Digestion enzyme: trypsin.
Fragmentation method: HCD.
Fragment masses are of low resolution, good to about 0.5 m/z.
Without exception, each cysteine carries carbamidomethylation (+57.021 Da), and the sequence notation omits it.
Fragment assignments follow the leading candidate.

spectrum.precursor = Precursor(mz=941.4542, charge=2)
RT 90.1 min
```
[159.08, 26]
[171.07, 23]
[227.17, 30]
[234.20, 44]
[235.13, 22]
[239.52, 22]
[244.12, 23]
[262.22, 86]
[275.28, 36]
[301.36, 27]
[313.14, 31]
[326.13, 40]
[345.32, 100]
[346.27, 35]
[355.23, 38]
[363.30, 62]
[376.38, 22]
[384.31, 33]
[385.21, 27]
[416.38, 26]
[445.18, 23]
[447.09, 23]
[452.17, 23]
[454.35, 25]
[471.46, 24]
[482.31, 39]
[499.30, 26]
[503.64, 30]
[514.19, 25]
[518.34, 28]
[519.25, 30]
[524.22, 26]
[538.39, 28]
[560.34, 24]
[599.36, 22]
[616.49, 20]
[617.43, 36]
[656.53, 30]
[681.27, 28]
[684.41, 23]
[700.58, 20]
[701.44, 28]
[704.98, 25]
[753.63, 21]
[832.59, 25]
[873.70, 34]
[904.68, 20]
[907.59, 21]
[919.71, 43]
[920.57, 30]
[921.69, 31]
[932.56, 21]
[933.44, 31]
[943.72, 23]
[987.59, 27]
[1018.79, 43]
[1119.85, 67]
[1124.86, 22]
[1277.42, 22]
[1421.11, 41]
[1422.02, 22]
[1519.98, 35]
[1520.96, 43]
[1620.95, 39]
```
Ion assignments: 234.20: a2; 244.12: b2-H2O; 262.22: b2; 275.28: y3; 345.32: b3-H2O; 363.30: b3; 376.38: y4; 518.34: y6; 560.34: b5-NH3; 616.49: b6-H2O; 617.43: y7; 919.71: y10; 920.57: y10 iso1; 932.56: p-H2O^2+; 933.44: p-NH3^2+; 1018.79: y11; 1119.85: y12; 1421.11: y15; 1422.02: y15 iso1; 1519.98: y16; 1620.95: y17
Top candidate: NFTVDGETVGNMVAATAGK (99%)
Theoretical neutral mass: 1880.8938 Da; Precursor error: +0.0 ppm; Bonds covered: 10 of 18; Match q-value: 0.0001; Source protein: Elongation factor Ts (tsf, Q9RU80); Neutral mass: 1880.894 Da; Order taken from the database: N1-F2, D5-E7, G10-M12, A17-K19